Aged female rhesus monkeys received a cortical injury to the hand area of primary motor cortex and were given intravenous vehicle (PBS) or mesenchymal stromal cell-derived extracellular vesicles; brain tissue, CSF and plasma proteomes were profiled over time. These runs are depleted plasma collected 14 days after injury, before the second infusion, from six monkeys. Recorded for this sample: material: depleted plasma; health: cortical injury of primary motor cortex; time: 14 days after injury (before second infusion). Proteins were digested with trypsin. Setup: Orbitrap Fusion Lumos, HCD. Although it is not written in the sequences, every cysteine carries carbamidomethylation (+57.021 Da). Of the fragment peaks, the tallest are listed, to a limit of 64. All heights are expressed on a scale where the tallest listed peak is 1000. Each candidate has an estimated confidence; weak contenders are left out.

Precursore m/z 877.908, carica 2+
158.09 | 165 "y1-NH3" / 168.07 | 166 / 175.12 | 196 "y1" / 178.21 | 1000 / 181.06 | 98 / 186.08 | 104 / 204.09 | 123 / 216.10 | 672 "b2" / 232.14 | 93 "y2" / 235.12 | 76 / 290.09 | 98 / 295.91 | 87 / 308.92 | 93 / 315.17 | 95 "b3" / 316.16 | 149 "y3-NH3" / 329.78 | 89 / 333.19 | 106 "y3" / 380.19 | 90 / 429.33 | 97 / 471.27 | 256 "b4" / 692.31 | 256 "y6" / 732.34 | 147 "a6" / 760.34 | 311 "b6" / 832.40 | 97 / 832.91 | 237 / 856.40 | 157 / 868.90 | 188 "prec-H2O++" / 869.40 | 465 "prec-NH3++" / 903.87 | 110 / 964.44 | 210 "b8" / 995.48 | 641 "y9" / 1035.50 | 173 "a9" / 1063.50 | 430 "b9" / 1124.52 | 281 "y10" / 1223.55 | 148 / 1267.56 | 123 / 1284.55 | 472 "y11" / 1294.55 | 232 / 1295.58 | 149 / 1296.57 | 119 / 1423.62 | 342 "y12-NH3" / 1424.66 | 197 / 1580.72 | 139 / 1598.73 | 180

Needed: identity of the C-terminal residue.
Residue: arginine (R).

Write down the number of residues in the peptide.
It contains 15 residues.

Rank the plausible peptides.
SQVRCEGFVCAQTGR (99%)